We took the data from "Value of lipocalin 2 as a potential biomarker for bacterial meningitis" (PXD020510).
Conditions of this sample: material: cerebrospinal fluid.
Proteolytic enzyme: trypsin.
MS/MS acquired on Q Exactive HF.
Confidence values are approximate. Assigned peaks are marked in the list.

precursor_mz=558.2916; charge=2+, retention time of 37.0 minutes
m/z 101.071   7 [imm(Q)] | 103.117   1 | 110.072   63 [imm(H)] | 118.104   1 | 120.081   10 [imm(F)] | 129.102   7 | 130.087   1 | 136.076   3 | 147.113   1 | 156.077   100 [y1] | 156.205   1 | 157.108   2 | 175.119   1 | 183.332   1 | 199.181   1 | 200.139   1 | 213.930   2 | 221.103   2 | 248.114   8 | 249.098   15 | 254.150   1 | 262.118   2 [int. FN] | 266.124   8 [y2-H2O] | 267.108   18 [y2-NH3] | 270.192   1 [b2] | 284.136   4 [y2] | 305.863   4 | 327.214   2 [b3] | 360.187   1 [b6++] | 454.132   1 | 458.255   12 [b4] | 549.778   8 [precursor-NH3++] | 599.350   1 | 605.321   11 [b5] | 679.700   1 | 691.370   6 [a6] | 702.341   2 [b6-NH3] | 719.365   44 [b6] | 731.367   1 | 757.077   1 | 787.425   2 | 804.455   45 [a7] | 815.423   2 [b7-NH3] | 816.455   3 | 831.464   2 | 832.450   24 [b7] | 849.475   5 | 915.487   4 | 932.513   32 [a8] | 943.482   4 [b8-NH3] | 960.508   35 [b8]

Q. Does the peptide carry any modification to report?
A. Negative.

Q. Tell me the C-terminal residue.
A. H (histidine).

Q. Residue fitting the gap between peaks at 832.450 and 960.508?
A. Delta = 128.058; match: glutamine (Q) (residue mass 128.059).

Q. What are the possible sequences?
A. {"RLGMFNIQH": 0.99}